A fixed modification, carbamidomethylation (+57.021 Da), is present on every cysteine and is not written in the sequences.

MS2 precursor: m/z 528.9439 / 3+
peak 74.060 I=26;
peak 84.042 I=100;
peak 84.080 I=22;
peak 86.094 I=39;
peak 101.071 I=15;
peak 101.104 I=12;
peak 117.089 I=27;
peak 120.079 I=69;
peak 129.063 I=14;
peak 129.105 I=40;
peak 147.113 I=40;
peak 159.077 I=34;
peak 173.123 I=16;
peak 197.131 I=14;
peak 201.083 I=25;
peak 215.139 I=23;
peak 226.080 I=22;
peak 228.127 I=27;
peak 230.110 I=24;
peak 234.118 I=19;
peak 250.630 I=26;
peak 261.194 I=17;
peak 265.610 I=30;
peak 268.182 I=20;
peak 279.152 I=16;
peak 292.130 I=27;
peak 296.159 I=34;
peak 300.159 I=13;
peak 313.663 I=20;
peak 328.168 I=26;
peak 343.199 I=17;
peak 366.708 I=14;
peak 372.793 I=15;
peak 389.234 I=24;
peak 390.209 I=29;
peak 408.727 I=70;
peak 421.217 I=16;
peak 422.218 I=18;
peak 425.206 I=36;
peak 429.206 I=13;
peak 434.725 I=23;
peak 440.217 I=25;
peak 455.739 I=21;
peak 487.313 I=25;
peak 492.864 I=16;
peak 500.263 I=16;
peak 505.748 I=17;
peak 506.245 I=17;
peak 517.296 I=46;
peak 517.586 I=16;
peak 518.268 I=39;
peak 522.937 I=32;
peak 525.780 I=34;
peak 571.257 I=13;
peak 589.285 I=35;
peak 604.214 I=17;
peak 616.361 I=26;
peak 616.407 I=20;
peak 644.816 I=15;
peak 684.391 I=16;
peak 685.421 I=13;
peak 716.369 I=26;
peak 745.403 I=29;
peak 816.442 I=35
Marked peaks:
390.209 → y(3) +QSR
518.268 → y(4) +Q
366.708 → y(6)++ +TL
500.263 → y(4)-H2O
250.630 → y(4)-H2O++
422.218 → y(7)-NH3++
522.937 → precursor-H2O+++
74.060 → imm(T)
84.080 → imm(K-NH3)
86.094 → imm(L/I)
101.071 → imm(Q)
120.079 → imm(F)
Call: KYQSFAQTLQQSR
Confidence: 0.90
Competing matches: none
Modified residues: none
Elemental formula: C69H109N21O22
Calculated monoisotopic mass: 1583.8056 Da
Bond coverage: 3 of 12
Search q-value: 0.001
Order taken from the database: K1-Q7, T8-L9, Q11-R13

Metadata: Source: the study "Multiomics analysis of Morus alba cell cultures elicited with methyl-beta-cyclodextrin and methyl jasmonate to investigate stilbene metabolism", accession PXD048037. The sample is from Morus alba. Sample details: material: suspension culture cells; extract: total protein, phenol extraction, tryptic digest; treatment: control (unelicited); time: 72 h. Enzymatic digestion was performed using trypsin. Mass spectrometer: 6550 iFunnel Q-TOF LC/MS. Fragmentation method: CID.